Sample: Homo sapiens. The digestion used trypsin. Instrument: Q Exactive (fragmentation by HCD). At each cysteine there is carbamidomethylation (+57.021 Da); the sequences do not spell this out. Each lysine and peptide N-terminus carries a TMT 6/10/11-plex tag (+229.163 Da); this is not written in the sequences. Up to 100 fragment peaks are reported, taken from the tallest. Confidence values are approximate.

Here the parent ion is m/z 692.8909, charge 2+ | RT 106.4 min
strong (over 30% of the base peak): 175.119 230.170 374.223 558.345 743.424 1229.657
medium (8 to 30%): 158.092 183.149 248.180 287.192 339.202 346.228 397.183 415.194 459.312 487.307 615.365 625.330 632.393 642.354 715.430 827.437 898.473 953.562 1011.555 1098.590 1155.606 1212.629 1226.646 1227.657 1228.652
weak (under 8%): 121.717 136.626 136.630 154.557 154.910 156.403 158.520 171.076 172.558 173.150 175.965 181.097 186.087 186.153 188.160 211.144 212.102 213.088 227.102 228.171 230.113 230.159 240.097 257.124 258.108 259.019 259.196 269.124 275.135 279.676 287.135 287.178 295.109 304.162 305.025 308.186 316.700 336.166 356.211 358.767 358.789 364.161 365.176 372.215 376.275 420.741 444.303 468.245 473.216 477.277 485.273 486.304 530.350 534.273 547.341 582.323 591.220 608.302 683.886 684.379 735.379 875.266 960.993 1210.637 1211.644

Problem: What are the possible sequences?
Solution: GSLAGQPLQER (near certain, 99%)

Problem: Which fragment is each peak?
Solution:
743.424,b(6)
230.170,tag ion
175.119,y(1)
558.345,b(4)
374.223,b(2)
487.307,b(3)
715.430,a(6)
898.473,y(8)
642.354,y(5)
615.365,b(5)
625.330,y(5)-NH3
827.437,y(7)
346.228,a(2)
459.312,a(3)
287.192,b(1)
339.202,internal-QPL
415.194,y(3)-NH3
1011.555,y(9)
1098.590,y(10)
953.562,b(8)
158.092,y(1)-NH3
183.149,internal-PL-CO
684.379,precursor-NH3^2+
211.144,internal-PL
259.196,a(1)
258.108,internal-QE
186.087,internal-GQ
530.350,a(4)
304.162,y(2)
468.245,internal-PLQE
257.124,internal-AGQ
683.886,precursor-H2O^2+
356.211,b(2)-H2O
287.135,y(2)-NH3
240.097,internal-QE-H2O
230.113,internal-QE-CO

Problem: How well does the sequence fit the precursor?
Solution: Theory gives m/z 692.8909; the error is then -0.1 ppm.

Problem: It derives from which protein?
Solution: Apolipoprotein E (APOE, P02649), residues 214 to 224.

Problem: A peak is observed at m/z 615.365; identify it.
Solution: m/z: 615.365 | Ion: b(5) | Description: the first 5 residues (GSLAG), charge 1+